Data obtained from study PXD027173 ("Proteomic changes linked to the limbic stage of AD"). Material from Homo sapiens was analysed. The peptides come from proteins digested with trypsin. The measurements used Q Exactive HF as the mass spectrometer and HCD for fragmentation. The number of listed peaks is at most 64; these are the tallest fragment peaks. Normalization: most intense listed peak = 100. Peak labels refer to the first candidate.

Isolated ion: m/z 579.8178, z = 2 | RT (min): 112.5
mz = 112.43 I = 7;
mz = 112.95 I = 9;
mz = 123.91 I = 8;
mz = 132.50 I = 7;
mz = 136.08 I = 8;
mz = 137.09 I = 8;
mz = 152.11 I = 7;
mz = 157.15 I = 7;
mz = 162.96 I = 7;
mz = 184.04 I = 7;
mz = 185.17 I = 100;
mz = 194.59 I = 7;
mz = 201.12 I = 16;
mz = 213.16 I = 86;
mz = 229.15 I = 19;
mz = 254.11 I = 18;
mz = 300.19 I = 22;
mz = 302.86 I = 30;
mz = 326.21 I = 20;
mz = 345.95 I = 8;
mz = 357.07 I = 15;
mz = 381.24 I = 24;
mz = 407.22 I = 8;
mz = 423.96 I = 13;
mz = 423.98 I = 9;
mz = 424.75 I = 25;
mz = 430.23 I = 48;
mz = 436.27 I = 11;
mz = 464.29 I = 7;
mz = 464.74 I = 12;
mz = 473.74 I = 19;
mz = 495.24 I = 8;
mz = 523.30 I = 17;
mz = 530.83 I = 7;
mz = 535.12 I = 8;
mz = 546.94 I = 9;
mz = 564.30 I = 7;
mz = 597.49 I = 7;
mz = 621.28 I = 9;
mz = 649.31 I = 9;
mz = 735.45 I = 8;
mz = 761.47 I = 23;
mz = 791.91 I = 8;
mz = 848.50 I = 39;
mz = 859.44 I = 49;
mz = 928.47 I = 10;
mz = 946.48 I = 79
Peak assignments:
y2 +PL: 229.15
y3 +P: 326.21
y5 +RS(+79.97): 649.31
y7 +PL: 859.44
y7 2+: 430.23
y8 +S: 946.48
y8 2+: 473.74
b2 +VL: 213.16
b3 +S: 300.19
y7-H3PO4: 761.47
y7-H3PO4 2+: 381.24
y8-H3PO4: 848.50
y8-H2O: 928.47
y8-H3PO4 2+: 424.75
y8-H2O 2+: 464.74
b7-H3PO4: 735.45
a2: 185.17
prec-H3PO4 2+: 530.83
internal LS: 201.12
Ranked matches:
1) VLSPLRS(+79.97)PPL, 0.99
Formula: C50H88N13O16P; Intensity explained: 69%; Taxon: Homo sapiens; Neutral mass: 1157.621 Da; Cleavage: one end was not made by the enzyme